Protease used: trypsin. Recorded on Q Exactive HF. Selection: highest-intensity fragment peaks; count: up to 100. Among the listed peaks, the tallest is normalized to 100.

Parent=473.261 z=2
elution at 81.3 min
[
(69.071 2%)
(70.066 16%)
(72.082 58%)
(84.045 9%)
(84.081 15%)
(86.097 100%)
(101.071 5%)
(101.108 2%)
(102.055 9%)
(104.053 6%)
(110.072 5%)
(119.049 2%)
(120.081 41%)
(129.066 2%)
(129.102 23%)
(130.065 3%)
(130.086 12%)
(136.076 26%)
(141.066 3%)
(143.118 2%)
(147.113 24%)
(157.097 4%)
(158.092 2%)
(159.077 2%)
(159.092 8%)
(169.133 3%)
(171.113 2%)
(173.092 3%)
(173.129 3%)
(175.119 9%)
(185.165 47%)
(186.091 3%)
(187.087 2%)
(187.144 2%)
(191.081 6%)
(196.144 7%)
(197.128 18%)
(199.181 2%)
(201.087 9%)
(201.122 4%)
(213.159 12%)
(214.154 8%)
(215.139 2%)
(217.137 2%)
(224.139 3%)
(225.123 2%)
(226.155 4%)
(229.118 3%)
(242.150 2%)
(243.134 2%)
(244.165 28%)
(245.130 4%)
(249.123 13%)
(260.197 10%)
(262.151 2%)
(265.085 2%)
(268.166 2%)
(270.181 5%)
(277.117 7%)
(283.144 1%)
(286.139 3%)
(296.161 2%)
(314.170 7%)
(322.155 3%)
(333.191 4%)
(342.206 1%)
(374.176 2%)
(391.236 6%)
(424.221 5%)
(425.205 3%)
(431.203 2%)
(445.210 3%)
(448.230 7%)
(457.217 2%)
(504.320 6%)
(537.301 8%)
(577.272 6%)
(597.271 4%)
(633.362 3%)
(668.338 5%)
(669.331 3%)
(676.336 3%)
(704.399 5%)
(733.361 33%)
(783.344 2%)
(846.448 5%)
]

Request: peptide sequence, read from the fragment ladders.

Precursor at m/z 473.261 and 2+, hence neutral mass 944.507 Da.

From the C-terminus, the y series, with water plus one proton (19.018) as its origin:
y1 175.119: +156.101 = R
y2 262.151: +87.032 = S
y3 448.230: +186.079 = W
y4 577.272: +129.042 = E
y5 676.336: +99.064 = V
y6 733.361: +57.025 = G
y7 846.448: +113.087 = L/I
Remaining mass between the last y ion and MH+: 99.07 = V

Series: b; read from: N-terminus; start: a proton (1.007):
b2 213.159: +212.152 = tentatively L/I + V, order unknown
b3 270.181: +57.022 = G

The peptide assignment is VLGVEWSR, for which the calculated mass is 944.508 Da. Telling L from I takes more than these masses.

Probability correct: 0.99
Peak annotations: y1 at 175.119, y2 at 262.151, y3 at 448.230, y4 at 577.272, y5 at 676.336, y6 at 733.361, y7 at 846.448, b2 at 213.159, b3 at 270.181, y1-NH3 at 158.092, y3-NH3 at 431.203, a2 at 185.165, int(GV-CO) at 129.102, int(LG-CO) at 143.118, int(GV) at 157.097, int(LG) at 171.113, int(VE-CO) at 201.122, int(VE) at 229.118, int(GVE) at 286.139, imm(V) at 72.082, imm(E-H2O) at 84.045, imm(L/I) at 86.097, imm(E) at 102.055, imm(W) at 159.092